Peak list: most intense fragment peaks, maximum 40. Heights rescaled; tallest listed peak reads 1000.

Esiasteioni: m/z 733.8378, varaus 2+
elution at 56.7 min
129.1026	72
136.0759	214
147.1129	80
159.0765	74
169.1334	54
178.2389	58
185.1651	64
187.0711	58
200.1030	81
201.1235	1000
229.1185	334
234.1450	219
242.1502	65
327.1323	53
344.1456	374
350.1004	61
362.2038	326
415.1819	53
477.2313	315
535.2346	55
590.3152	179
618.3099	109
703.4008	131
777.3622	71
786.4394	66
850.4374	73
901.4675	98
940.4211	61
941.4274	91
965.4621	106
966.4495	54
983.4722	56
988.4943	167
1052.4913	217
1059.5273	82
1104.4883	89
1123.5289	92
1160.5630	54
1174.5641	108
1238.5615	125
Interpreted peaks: 147.1129 (y(1)), 234.1450 (y(2)), 362.2038 (y(4)), 477.2313 (y(5)), 590.3152 (y(6)), 703.4008 (y(7)), 850.4374 (y(8)), 965.4621 (y(9)), 1052.4913 (y(10)), 1123.5289 (y(11)), 1238.5615 (y(12)), 229.1185 (b(2)), 344.1456 (b(3)), 415.1819 (b(4)), 129.1026 (y(1)-18), 786.4394 (y(8)-64), 901.4675 (y(9)-64), 988.4943 (y(10)-64), 1059.5273 (y(11)-64), 1174.5641 (y(12)-64), 201.1235 (a(2)), 159.0765 (int AS), 187.0711 (int DA), 350.1004 (int SDM[Oxidation])
Likeliest peptide: DLDASDM[Oxidation]LIDGASK, 0.99
Formula: C59H99N15O26S
Error: +0.3 ppm
Matched intensity: 78%
Organism: Moorella thermoacetica
Measured neutral mass: 1465.661 Da
Another precursor seems to contribute: GAAYYYLEGEDSK, 2+, precursor 733.33. Ions: 200.1030 (b(3)), 535.2346 (y(5)), 777.3622 (y(7)), 940.4211 (y(8))

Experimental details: Sample from Moorella thermoacetica ATCC 39073. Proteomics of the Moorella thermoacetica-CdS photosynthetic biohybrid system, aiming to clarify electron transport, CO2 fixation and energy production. Conditions of this sample: strain: ATCC 39073. Cleaved with trypsin. Which instrument and fragmentation? Orbitrap Fusion Lumos and HCD.